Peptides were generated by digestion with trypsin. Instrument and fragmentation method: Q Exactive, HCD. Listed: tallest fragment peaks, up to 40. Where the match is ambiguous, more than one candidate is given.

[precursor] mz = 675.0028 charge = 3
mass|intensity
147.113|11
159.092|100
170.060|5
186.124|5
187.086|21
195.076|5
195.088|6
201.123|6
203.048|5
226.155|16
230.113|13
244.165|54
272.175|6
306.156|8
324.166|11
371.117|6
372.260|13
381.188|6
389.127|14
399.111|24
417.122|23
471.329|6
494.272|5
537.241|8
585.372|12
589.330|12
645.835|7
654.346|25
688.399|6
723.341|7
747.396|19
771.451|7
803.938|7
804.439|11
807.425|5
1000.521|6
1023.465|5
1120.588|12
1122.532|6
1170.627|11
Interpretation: C(pyrocam)SWISVHGLNDWNVKPK
Estimated confidence: 70%
Could also be: none in contention
Explained peaks: 147.113 -> y(1); 244.165 -> y(2); 372.260 -> y(3); 471.329 -> y(4); 585.372 -> y(5); 771.451 -> y(6); 1000.521 -> y(8); 1170.627 -> y(10); 654.346 -> y(11) 2+; 747.396 -> y(13) 2+; 803.938 -> y(14) 2+; 417.122 -> b(3); 1023.465 -> b(9); 226.155 -> y(2)-H2O; 645.835 -> y(11)-NH3 2+; 399.111 -> b(3)-H2O; 203.048 -> a(2); 389.127 -> a(3); 195.088 -> internal-HG; 201.123 -> internal-IS; 306.156 -> internal-SVH-H2O; 324.166 -> internal-SVH; 381.188 -> internal-SVHG; 159.092 -> imm W; 804.439 -> y(14) 2+ 13C